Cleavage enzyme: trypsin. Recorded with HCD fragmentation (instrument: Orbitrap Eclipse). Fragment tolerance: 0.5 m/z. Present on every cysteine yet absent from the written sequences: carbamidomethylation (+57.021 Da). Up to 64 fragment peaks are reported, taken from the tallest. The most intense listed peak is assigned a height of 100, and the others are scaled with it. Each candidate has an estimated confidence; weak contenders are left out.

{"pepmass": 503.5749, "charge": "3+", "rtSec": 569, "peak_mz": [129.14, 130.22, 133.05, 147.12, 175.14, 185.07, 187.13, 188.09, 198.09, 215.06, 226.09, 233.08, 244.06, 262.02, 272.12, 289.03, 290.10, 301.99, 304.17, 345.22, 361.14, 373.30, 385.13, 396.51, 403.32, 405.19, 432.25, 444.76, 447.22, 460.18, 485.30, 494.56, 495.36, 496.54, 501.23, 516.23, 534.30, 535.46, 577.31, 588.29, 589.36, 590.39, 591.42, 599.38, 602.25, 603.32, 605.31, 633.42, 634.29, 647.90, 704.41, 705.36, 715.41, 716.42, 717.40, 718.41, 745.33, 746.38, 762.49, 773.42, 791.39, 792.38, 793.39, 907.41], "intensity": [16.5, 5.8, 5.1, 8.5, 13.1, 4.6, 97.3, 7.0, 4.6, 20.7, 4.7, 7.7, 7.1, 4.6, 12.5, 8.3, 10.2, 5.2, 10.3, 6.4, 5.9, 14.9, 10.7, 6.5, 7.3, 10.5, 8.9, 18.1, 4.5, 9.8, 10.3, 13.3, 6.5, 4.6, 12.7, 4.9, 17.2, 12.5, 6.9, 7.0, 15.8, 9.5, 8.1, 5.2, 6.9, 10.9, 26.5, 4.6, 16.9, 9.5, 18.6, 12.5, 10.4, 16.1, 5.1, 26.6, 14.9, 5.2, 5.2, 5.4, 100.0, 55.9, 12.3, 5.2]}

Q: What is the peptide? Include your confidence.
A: SDSGTAAQTSLDIDK
Chance of being right: 98%

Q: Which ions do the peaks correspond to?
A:
147.12 → y1
603.32 → y5
791.39 → y7
396.51 → y7 2+
460.18 → y8 2+
290.10 → b3
718.41 → b8
129.14 → y1-H2O
244.06 → y2-H2O
773.42 → y7-H2O
185.07 → b2-H2O
272.12 → b3-H2O
444.76 → b10-H2O 2+
175.14 → a2
501.23 → b6-H2O or b11-H2O 2+
792.38 → y7 isotope

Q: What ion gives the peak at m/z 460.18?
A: m/z 460.18 is assigned as y8 2+, that is, the last 8 residues (QTSLDIDK), charge 2+.

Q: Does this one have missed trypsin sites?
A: Count: 0.

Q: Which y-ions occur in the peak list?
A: y1, y5, y7 and y8.